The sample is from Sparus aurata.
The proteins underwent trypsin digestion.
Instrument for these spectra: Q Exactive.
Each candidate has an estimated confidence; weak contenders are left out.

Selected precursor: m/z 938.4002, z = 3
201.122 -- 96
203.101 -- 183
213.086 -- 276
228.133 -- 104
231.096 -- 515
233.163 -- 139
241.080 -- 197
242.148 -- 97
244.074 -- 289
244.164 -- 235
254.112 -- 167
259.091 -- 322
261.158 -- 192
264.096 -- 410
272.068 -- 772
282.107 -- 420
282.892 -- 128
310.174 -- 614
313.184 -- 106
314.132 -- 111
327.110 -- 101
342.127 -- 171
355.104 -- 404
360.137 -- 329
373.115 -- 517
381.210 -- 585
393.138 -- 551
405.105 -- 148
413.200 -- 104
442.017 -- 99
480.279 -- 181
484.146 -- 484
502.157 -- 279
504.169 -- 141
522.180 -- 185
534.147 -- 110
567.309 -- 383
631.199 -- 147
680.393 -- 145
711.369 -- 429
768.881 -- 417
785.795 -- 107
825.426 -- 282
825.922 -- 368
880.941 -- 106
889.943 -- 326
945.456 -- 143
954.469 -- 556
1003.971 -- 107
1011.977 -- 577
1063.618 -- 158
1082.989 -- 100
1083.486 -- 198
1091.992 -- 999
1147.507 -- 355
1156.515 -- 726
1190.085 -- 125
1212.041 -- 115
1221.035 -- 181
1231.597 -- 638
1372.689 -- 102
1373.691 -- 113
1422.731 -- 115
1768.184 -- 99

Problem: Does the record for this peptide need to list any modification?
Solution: Yes, modified as follows: cyclisation to pyroglutamate on the N-terminus, carbamidomethylation on C2 and carbamidomethylation on C6.

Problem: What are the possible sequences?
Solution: [Gln->pyro-Glu]-QC[Carbamidomethyl]TEEC[Carbamidomethyl]DEELDNEDRNLLSVAYK
Conf.: 99%

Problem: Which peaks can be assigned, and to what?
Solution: 201.122 (internal-LS), 203.101 (internal-TE-CO), 213.086 (internal-TE-H2O), 228.133 (internal-NL), 231.096 (internal-TE), 241.080 (internal-EE-H2O), 244.074 (a2+), 259.091 (internal-EE), 272.068 (b2+), 310.174 (y2+), 342.127 (internal-TEE-H2O), 355.104 (b3-H2O+), 360.137 (internal-TEE), 373.115 (b3+), 381.210 (y3+), 405.105 (internal-EC[Carbamidomethyl]D), 480.279 (y4+), 484.146 (b4-H2O+), 502.157 (b4+), 534.147 (internal-EEC[Carbamidomethyl]D), 567.309 (y5+), 631.199 (b5+), 680.393 (y6+), 711.369 (y12++), 768.881 (y13++), 825.426 (y14++), 825.922 (y14++ M+1), 880.941 (y15-H2O++), 889.943 (y15++), 945.456 (y16-H2O++), 954.469 (y16++), 1011.977 (y17++), 1063.618 (y9+), 1082.989 (y18-H2O++), 1083.486 (y18-NH3++), 1091.992 (y18++), 1147.507 (y19-H2O++), 1156.515 (y19++), 1221.035 (y20++)

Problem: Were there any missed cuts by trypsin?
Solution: 1 altogether: after R15.

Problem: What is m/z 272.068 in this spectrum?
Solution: The peak at m/z 272.068 is assigned to b2+, which represents the first 2 residues (QC), charge 1+.

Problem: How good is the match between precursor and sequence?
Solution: theoretical_mz=938.4007; error=-0.6 ppm.

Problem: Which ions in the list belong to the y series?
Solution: y2, y3, y4, y5, y6, y9, y12, y13, y14, y15, y16, y17, y18, y19 and y20.